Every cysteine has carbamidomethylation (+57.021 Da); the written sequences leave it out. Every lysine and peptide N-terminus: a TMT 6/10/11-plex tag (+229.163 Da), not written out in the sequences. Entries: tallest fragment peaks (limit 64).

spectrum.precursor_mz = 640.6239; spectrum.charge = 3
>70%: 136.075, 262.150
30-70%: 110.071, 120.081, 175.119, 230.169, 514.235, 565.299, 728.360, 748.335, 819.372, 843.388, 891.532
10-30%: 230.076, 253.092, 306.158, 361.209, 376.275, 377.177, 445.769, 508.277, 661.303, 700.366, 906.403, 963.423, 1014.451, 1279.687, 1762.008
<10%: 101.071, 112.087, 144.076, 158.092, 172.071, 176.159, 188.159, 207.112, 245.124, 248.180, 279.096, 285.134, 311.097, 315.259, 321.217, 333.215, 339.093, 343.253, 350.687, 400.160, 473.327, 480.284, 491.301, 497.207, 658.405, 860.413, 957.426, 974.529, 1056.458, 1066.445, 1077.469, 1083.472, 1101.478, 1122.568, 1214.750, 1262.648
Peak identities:
175.119  y1
262.150  y2
377.177  y3
514.235  y4
661.303  y5
748.335  y6
819.372  y7
906.403  y8
963.423  y9
1077.469  y10
361.209  b1
508.277  b2
565.299  b3
728.360  b4
843.388  b5
957.426  b6
1014.451  b7
1101.478  b8
158.092  y1-NH3
245.124  y2-NH3
497.207  y4-NH3
1083.472  b8-H2O
333.215  a1
480.284  a2
700.366  a4
144.076  int NG-CO
172.071  int NG
230.076  int DN
253.092  int HD
279.096  int YD
285.134  int FH
400.160  int FHD
110.071  imm(H)
112.087  imm(R-NH3)
120.081  imm(F)
136.075  imm(Y)
230.169  intact tag
Possible identities:
#1 MFGYDNGSASFHDSR (prob. 99%)
Theoretical neutral mass: 1918.8471 Da | Precursor error: +1.4 ppm | Share of listed intensity explained: 79%

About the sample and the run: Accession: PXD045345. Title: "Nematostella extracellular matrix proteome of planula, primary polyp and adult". The sample is from Nematostella vectensis. Sample details: material: decellularized mesoglea (extracellular matrix). Digestion: trypsin. For these measurements the instrument was Q Exactive.